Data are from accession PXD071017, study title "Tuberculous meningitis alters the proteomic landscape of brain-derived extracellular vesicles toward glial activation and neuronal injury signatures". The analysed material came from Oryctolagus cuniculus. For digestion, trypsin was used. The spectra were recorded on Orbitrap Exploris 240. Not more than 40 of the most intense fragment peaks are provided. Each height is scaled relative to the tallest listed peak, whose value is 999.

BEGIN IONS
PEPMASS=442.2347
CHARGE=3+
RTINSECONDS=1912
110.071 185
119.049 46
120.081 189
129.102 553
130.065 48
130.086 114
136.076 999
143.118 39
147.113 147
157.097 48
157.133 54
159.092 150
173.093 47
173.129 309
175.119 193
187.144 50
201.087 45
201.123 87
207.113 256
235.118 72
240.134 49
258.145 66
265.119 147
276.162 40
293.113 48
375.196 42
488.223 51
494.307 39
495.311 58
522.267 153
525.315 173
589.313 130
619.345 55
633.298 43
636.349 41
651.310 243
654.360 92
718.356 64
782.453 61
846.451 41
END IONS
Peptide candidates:
1. TVEPAHAPFVEK	90%
PTMs: none; Elemental formula: C61H93N15O18; Monoisotopic mass: 1323.6823 Da; Precursor mass error: -0.0 ppm; Intensity explained: 32%; Source protein: Actin cross-linking family 7 (MACF1, A0A5F9DUI0); Position in protein: 7071-7082; Residues whose order the peaks leave open: T1-V2, E3-A7, P8-E11
Fragment assignments:
129.102 y1-H2O
173.129 a2
120.081 imm(F)
110.071 imm(H)
147.113 y1
130.086 y1-NH3
201.123 b2
258.145 y2-H2O
619.345 y5